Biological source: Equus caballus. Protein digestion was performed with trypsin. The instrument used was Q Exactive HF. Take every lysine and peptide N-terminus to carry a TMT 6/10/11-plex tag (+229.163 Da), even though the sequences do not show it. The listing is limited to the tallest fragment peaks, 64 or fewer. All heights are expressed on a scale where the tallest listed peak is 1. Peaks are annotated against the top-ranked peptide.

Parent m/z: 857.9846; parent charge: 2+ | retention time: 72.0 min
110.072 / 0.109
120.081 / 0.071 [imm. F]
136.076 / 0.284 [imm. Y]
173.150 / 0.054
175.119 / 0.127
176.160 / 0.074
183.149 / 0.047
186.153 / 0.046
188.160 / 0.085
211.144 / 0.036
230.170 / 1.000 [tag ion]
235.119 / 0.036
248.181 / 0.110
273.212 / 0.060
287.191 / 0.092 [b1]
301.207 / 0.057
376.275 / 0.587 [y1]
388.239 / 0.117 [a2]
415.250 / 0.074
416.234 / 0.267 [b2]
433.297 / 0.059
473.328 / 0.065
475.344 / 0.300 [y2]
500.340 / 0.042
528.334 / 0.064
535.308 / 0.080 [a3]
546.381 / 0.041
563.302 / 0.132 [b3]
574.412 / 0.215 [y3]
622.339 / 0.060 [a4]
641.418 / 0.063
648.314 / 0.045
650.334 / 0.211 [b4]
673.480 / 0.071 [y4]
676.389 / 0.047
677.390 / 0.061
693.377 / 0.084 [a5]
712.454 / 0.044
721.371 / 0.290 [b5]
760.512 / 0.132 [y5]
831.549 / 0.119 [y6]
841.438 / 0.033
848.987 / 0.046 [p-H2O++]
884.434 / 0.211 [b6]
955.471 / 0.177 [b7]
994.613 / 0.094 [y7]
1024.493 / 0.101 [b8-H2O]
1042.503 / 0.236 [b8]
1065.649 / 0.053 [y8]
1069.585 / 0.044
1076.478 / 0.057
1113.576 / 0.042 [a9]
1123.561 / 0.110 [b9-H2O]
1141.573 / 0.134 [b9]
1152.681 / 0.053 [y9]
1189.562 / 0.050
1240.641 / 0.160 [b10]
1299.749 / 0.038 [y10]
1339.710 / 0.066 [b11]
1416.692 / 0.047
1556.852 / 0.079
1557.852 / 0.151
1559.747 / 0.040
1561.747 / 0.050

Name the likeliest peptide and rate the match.
  GEFSAYASVVVK [99%]
Probably co-isolated: ANLLANNEYYFR, 2+, precursor 858.94. Ions: 175.119 y1; 415.250 b2; 528.334 b3; 641.418 b4; 648.314 y4; 712.454 b5; 1069.585 b8; 1076.478 y8; 1189.562 y9; 1416.692 y11